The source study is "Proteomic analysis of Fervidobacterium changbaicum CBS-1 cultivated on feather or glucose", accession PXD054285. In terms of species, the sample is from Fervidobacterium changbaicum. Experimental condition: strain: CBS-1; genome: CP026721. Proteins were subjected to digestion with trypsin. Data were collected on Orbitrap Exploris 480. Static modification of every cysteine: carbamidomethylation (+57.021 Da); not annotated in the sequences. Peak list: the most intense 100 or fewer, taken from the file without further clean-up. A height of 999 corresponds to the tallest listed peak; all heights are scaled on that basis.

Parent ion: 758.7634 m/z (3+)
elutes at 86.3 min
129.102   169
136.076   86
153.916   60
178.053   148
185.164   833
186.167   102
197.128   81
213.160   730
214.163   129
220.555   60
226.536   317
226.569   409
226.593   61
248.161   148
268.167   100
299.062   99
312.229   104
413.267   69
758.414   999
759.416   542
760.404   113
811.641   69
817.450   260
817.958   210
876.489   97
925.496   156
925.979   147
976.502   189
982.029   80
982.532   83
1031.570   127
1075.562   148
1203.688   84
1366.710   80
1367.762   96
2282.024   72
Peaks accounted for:
129.102: y1-H2O+
136.076: imm. Y
185.164: a2+
186.167: a2+ 13C
197.128: internal PV
213.160: b2+
214.163: b2+ 13C
248.161: y2+
268.167: internal PVA
312.229: b3+
760.404: y14-NH3++
817.450: y15++
817.958: y15++ 13C
925.496: y17++
976.502: y9+
982.029: y18++
982.532: y18++ 13C
1031.570: y19++
1075.562: y10+
1203.688: y11+
1366.710: y12+
Likeliest peptide: VIVITDPVAYKVTGAWDVVTK (prob. 90%)
Backbone bonds with an ion: 9 of 20